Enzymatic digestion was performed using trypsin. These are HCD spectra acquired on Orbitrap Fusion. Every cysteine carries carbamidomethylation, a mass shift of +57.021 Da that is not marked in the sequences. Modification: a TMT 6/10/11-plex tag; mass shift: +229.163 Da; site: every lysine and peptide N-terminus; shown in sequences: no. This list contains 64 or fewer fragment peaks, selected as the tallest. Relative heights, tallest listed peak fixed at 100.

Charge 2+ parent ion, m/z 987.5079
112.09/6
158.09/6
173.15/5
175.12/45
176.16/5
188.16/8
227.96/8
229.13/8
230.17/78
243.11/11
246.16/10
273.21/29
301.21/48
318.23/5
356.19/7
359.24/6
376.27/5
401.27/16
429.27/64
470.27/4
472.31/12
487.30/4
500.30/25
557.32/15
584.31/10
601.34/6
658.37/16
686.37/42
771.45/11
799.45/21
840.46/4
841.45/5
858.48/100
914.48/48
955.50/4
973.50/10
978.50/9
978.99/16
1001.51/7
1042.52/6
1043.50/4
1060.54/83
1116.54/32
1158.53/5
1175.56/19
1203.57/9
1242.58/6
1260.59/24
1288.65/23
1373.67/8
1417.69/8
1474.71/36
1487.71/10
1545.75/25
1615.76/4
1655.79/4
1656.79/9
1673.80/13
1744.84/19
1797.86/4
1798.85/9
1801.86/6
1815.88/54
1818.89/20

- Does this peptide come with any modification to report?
  No reportable modification.

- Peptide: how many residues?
  It has 17 residues.

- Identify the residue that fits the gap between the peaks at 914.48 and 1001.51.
  Observed difference: 87.03. Matching residue: serine (S). Residue mass: 87.03.

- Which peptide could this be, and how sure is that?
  {"AQAGELDSDSGLNQLAR": "99%"}

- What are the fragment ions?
  y1 175.12, y2 246.16, y3 359.24, y4 487.30, y5 601.34, y7 771.45, y8 858.48, y9 973.50, y10 1060.54, y11 1175.56, y12 1288.65, y13 1417.69, y14 1474.71, y15 1545.75, y16 1673.80, b1 301.21, b2 429.27, b3 500.30, b4 557.32, b5 686.37, b6 799.45, b7 914.48, b8 1001.51, b9 1116.54, b10 1203.57, b11 1260.59, b12 1373.67, b13 1487.71, y1-NH3 158.09, y2-NH3 229.13, y4-NH3 470.27, y5-NH3 584.31, y8-H2O 840.46, y8-NH3 841.45, y9-H2O 955.50, y10-H2O 1042.52, y10-NH3 1043.50, y11-NH3 1158.53, y16-H2O 1655.79, y16-NH3 1656.79, b11-H2O 1242.58, a1 273.21, a2 401.27, a3 472.31, a5 658.37, p-H2O²⁺ 978.50, p-NH3²⁺ 978.99, internal NQ 243.11, internal LNQ 356.19, Imm-R-NH3 112.09, cleaved tag 230.17

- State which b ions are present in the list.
  b1, b2, b3, b4, b5, b6, b7, b8, b9, b10, b11, b12 and b13.